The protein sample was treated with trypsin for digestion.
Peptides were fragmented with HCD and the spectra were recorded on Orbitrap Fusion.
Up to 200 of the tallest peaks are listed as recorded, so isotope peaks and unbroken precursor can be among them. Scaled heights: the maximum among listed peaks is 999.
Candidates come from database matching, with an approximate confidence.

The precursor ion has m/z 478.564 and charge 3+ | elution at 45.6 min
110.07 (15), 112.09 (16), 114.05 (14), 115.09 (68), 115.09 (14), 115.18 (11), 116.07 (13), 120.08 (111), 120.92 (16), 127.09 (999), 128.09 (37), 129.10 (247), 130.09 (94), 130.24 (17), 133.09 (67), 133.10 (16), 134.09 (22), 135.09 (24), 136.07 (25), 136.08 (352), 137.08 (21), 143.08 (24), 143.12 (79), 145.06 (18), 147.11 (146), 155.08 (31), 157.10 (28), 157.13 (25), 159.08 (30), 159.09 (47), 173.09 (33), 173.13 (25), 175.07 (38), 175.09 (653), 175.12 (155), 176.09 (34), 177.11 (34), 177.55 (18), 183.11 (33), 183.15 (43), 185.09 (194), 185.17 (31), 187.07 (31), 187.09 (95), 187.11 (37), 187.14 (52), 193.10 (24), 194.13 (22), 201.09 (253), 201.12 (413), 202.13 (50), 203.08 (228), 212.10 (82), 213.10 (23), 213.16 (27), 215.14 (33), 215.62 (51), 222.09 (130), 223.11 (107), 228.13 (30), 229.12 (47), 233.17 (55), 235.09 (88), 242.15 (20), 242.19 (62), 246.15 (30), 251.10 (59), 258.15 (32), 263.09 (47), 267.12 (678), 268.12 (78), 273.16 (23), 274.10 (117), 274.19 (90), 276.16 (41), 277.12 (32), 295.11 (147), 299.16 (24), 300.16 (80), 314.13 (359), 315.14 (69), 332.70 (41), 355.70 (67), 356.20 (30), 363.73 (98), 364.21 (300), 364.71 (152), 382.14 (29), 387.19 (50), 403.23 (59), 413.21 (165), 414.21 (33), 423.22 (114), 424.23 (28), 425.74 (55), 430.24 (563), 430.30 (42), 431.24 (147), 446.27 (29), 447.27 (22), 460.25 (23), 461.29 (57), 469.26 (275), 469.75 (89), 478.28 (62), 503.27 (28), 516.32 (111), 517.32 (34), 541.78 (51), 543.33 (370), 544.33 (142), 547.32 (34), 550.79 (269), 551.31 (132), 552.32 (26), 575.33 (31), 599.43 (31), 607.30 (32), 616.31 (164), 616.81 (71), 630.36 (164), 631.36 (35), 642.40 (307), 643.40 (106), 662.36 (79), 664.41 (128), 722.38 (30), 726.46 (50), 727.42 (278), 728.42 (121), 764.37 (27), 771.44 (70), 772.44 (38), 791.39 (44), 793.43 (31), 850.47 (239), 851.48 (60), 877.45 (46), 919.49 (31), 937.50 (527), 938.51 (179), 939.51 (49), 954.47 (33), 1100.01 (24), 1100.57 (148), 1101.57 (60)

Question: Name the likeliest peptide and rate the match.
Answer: AMMYSGELKFEK (99%)

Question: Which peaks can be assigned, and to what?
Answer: y(1) 147.11, y(2) 276.16, y(3) 423.22, y(5) 664.41, y(5) 2+ 332.70, y(7) 850.47, y(7) 2+ 425.74, y(8) 937.50, y(8) 2+ 469.26, y(9) 1100.57, y(9) 2+ 550.79, y(10) 2+ 616.31, b(2) 203.08, y(1)-H2O 129.10, y(1)-NH3 130.09, y(2)-H2O 258.15, y(8)-H2O 919.49, y(8)-H2O 2+ 460.25, y(9)-H2O 2+ 541.78, y(10)-H2O 2+ 607.30, a(2) 175.09, internal SGE 274.10, internal GEL 300.16, internal MYS 382.14, internal SGEL 387.19, Imm-F 120.08, Imm-Y 136.08, Imm-Y iso1 137.08, a(2) iso1 176.09, y(3) iso1 424.23, y(8) 2+ iso1 469.75, y(10) 2+ iso1 616.81, y(7) iso1 851.48, y(8) iso1 938.51, y(8) iso2 939.51, y(9) iso1 1101.57

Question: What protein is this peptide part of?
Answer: Inosine-5'-monophosphate dehydrogenase 2 (IMPDH2, P12268), residues 481 to 492.

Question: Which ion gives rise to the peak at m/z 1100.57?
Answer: It is y(9) at m/z 1100.57: the last 9 residues (YSGELKFEK), charge 1+.